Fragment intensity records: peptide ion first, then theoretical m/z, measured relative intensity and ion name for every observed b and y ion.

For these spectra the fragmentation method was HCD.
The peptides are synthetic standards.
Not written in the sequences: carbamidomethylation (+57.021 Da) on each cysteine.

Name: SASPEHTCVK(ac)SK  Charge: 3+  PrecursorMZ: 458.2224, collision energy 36
* 147.113/24.0 <y1>
* 159.076/100.0 <b2>
* 234.145/46.0 <y2>
* 246.108/9.0 <b3>
* 404.250/53.0 <y3>
* 451.232/49.0 <y7 2+>
* 503.319/26.0 <y4>
* 515.753/11.0 <y8 2+>
* 564.279/38.0 <y9 2+>
* 607.795/23.0 <y10 2+>
* 663.349/42.0 <y5>
* 764.397/70.0 <y6>
* 901.456/37.0 <y7>
* 1030.499/14.0 <y8>

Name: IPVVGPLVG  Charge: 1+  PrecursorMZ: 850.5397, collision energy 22
* 211.144/3.0 <b2>
* 310.213/4.0 <b3>
* 385.245/17.0 <y4>
* 409.281/15.0 <b4>
* 442.266/26.0 <y5>
* 466.302/36.0 <b5>
* 541.334/47.0 <y6>
* 563.355/5.0 <b6>
* 640.403/3.0 <y7>
* 676.439/22.0 <b7>
* 737.456/12.0 <y8>
* 775.508/100.0 <b8>

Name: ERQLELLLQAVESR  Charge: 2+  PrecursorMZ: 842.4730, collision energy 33
* 175.119/50.0 <y1>
* 262.151/100.0 <y2>
* 286.151/29.0 <b2>
* 414.210/9.0 <b3>
* 561.299/14.0 <y5>
* 597.846/11.0 <b10 2+>
* 656.336/24.0 <b5>
* 689.358/26.0 <y6>
* 777.952/95.0 <y13 2+>
* 802.442/25.0 <y7>
* 882.504/24.0 <b7>
* 915.526/25.0 <y8>
* 995.588/16.0 <b8>
* 1028.610/51.0 <y9>
* 1123.647/13.0 <b9>
* 1157.652/21.0 <y10>
* 1194.684/11.0 <b10>
* 1270.737/13.0 <y11>
* 1398.795/33.0 <y12>
* 1422.795/42.0 <b12>
* 1509.827/11.0 <b13>